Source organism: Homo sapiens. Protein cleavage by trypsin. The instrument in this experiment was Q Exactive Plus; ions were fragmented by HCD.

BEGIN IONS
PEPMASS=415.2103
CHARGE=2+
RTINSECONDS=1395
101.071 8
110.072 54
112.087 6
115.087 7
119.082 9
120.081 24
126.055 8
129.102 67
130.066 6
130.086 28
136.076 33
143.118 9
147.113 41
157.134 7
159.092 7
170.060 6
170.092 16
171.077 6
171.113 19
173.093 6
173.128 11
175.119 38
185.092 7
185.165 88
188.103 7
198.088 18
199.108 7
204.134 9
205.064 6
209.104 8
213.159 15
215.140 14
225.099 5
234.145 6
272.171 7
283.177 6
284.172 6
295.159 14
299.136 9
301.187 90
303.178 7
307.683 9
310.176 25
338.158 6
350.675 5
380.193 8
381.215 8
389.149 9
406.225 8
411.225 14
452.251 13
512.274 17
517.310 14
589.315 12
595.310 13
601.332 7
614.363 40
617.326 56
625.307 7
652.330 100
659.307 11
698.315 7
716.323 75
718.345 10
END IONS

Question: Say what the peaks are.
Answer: 652.330 [y6-CH4SO] | 716.323 [y6] | 129.102 [y1-H2O] | 147.113 [y1] | 136.076 [Imm-Y] | 130.086 [y1-NH3] | 310.176 [y2] | 171.113 [b2] | 512.274 [y4] | 411.225 [y3] | 595.310 [y5-CH4SO] | 659.307 [y5] | 143.118 [a2] | 698.315 [y6-H2O]

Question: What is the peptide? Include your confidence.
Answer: IGM[Oxidation]TTYK (prob. 0.99)

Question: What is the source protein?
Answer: Cordon-bleu protein-like 1 (COBLL1, Q53SF7), residues 729 to 735.

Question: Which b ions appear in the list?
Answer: b2.

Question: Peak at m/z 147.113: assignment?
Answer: The m/z 147.113 peak is y1, meaning the last residue (K), charge 1+.